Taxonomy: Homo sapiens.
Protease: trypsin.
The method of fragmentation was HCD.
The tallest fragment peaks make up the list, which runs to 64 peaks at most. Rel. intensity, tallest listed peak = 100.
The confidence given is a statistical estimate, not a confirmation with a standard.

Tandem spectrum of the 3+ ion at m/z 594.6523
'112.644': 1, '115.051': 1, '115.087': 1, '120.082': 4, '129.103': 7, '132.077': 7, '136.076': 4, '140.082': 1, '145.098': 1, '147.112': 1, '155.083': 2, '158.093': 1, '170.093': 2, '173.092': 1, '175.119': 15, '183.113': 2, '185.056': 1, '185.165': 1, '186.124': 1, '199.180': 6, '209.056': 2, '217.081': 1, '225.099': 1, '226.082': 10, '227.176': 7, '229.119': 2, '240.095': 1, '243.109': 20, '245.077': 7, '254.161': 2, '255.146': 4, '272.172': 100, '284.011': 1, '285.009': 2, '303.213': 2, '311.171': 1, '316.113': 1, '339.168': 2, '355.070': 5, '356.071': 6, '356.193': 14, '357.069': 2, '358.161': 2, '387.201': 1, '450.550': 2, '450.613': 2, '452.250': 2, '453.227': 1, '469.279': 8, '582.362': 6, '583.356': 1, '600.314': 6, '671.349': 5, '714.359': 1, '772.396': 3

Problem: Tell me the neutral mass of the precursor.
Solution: By the relation M = (m/z − 1.00728) × 3, M is 1780.935 Da.

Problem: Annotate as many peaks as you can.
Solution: y1 (175.12); y2 (272.17); y3 (387.20); y5 (600.31); y6 (671.35); y7 (772.40); b2 (243.11); b3 (356.19); b4 (469.28); b5 (582.36); y1-NH3 (158.09); y2-H2O (254.16); y2-NH3 (255.15); b2-H2O (225.10); b2-NH3 (226.08); b3-NH3 (339.17); b4-NH3 (452.25); int(AT-CO) (145.10); int(AT-H2O) (155.08); int(AT) (173.09); int(IL-CO) (199.18); int(DE-CO) (217.08); int(IL) (227.18); int(ID) (229.12); int(DE) (245.08); int(DEA) (316.11); int(IDE) (358.16)

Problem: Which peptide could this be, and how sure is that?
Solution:
- NQILIIDEATANVDPR, almost certain

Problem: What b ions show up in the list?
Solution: b2, b3, b4 and b5.